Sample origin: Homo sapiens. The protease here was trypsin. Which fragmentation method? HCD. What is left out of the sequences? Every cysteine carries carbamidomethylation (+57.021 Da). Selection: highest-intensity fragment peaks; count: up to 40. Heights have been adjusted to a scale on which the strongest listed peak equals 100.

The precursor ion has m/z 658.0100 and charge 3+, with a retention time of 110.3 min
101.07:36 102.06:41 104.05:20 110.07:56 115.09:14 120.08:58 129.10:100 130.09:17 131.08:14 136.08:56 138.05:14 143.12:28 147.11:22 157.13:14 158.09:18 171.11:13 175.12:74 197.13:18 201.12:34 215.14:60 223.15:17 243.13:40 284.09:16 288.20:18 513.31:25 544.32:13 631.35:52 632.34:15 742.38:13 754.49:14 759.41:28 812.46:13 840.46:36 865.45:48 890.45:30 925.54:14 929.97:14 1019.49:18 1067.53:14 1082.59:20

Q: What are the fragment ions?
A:
mz,ion
175.12,y1+
288.20,y2+
544.32,y4+
631.35,y5+
759.41,y6+
890.45,y7+
1019.49,y8+
865.45,y14++
929.97,y15++
243.13,b2+
840.46,b7+
1082.59,b9+
158.09,y1-NH3+
742.38,y6-NH3+
215.14,a2+
812.46,a7+
101.07,immonium Q
102.06,immonium E
104.05,immonium M

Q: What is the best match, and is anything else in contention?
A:
#1 LELERAQLEMQSQQLR 0.90

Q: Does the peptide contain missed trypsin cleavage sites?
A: 1, C-terminal to R5.

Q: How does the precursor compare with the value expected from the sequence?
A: The m/z should be 658.0142 in theory, so the error is -6.4 ppm.

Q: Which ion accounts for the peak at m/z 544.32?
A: You are looking at y4+ at m/z 544.32, which corresponds to the last 4 residues (QQLR), charge 1+.

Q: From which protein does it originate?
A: Coiled-coil domain-containing protein 88B (CCDC88B, A6NC98), residues 1196 to 1211.